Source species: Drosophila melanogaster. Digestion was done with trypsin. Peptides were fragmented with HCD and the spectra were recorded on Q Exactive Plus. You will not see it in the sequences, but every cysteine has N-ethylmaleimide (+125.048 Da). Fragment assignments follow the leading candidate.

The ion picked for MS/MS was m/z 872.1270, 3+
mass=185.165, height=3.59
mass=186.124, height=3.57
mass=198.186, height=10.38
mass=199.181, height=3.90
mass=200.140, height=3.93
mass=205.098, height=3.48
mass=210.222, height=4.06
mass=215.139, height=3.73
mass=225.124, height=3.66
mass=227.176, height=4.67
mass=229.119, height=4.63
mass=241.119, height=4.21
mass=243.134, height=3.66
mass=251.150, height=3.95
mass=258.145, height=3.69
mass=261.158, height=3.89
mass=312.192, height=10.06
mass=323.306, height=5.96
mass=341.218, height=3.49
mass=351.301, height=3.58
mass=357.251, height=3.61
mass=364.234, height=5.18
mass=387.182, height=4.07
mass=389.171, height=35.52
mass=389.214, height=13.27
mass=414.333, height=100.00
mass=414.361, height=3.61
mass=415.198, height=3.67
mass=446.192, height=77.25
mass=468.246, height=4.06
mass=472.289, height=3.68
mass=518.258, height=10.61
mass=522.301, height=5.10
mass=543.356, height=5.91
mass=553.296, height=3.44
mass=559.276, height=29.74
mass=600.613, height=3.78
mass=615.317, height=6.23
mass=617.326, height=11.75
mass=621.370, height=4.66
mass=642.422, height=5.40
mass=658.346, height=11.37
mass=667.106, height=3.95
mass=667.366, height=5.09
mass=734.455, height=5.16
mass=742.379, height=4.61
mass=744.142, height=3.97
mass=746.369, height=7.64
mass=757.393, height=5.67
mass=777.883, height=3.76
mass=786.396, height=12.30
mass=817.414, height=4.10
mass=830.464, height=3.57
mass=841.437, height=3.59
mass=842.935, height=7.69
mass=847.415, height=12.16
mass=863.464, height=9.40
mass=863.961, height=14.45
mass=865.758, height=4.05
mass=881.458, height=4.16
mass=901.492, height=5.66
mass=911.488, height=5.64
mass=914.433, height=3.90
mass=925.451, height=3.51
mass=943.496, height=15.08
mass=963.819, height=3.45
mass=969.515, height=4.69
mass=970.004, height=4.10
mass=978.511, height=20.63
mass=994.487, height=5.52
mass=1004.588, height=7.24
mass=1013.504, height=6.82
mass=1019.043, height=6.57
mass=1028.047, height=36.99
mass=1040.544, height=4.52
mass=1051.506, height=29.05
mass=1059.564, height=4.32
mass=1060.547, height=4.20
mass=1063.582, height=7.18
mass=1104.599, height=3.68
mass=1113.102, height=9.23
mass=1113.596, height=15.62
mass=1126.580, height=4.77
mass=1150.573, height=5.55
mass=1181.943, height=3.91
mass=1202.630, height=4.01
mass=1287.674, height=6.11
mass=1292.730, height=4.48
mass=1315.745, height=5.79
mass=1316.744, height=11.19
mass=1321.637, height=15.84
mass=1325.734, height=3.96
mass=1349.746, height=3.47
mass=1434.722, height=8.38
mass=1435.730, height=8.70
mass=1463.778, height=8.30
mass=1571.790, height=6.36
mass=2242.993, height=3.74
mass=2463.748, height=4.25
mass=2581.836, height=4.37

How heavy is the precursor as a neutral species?
Result 2613.359 Da; calc: (m/z − 1.00728) × 3.

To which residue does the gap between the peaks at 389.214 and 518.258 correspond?
Gap: 129.044 | Match: glutamate (E) | Residue mass: 129.043

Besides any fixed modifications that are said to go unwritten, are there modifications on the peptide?
None to report.

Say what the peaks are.
- 389.214: y4
- 518.258: y5
- 617.326: y6
- 746.369: y7
- 847.415: y8
- 994.487: y9
- 1051.506: y10
- 1150.573: y11
- 1321.637: y13
- 1434.722: y14
- 1571.790: y15
- 786.396: y15++
- 842.935: y16++
- 978.511: y19++
- 1028.047: y20++
- 1113.102: y22++
- 243.134: b2
- 1113.596: b21++
- 200.140: y2-H2O
- 777.883: y15-NH3++
- 969.515: y19-H2O++
- 970.004: y19-NH3++
- 1019.043: y20-H2O++
- 225.124: b2-H2O
- 1104.599: b21-H2O++
- 215.139: a2
- 258.145: internal-VAS
- 341.218: internal-GIVA
- 364.234: internal-ILH
- 1435.730: y14 isotope

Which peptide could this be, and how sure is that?
1. EIFGIVASILHLGNVGFTEVEGNAK - 90%

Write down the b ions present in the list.
b2 and b21.

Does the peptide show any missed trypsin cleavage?
No.